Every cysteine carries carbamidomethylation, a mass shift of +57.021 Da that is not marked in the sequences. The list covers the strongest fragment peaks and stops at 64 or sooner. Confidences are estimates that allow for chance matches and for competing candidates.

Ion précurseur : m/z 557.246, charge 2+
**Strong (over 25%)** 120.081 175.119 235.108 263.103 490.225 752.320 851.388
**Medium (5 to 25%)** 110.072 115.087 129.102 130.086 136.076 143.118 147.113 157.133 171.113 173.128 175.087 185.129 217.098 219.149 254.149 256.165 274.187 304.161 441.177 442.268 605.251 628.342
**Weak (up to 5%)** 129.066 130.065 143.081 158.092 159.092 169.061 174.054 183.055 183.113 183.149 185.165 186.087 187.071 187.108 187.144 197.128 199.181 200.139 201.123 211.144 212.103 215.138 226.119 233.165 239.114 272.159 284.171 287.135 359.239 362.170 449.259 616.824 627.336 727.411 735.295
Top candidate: DFVFDGEER [near certain, 99%]
Mods: none
Explained intensity: 60%
Cleavages seen: 6 of 8
Measured neutral mass: 1112.477 Da
What each peak is: [(175.119, "y1 +R"), (304.161, "y2 +E"), (490.225, "y4 +GE"), (605.251, "y5 +D"), (752.320, "y6 +F"), (851.388, "y7 +V"), (263.103, "b2 +DF"), (362.170, "b3 +V"), (158.092, "y1-NH3"), (287.135, "y2-NH3"), (735.295, "y6-NH3"), (235.108, "a2"), (169.061, "internal GE-H2O"), (187.071, "internal GE"), (120.081, "imm F")]

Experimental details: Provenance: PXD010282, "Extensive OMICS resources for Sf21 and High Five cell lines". Species in the dataset: Spodoptera frugiperda and Trichoplusia ni. The sample: strain: Sf21; material: cells; extract: tryptic peptides, high pH reversed-phase prefractionated; method: MaxQuant Andromeda peak list, HCD FTMS. enzyme=trypsin. Charge deconvolution was applied to those fragments whose charge was readable.